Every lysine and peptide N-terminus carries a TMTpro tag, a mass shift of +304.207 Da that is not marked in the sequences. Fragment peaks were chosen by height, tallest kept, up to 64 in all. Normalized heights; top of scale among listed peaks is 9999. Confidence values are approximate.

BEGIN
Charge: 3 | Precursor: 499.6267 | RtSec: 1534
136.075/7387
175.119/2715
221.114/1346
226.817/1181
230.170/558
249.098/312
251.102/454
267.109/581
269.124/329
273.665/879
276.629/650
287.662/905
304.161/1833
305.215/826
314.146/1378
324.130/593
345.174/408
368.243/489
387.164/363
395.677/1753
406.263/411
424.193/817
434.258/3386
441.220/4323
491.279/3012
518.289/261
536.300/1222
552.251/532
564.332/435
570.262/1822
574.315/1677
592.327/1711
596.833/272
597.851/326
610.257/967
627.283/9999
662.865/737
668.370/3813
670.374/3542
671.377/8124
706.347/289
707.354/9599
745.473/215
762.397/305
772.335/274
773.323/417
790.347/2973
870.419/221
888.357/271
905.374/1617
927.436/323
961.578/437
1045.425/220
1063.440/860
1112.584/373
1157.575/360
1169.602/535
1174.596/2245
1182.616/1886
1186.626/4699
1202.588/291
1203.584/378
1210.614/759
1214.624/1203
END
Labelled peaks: y1 175.119; tag ion 305.215; y3^2 368.243; b3-H2O 518.289; b3 536.300; b6^2 597.851; b5 762.397; y5 961.578
Peptide matches:
1) SGSPEKQR - 90%
Error: -1.4 ppm
Explained intensity: 6%
Backbone bonds with an ion: 4 of 7
Precursor neutral mass: 1495.858 Da
Stretches of unproven order: S1-S3, P4-E5
Apparently also in the isolation window: EGTDYGEHER (3+, m/z 499.57): y2 304.161; y3 441.220; b2 491.279; y4 570.262; b3 592.327; y5 627.283; b4 707.354; y6 790.347; b5 870.419; y7 905.374; b6 927.436; y9 1063.440

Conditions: For digestion, trypsin was used. What were the spectra measured on? Orbitrap Fusion Lumos.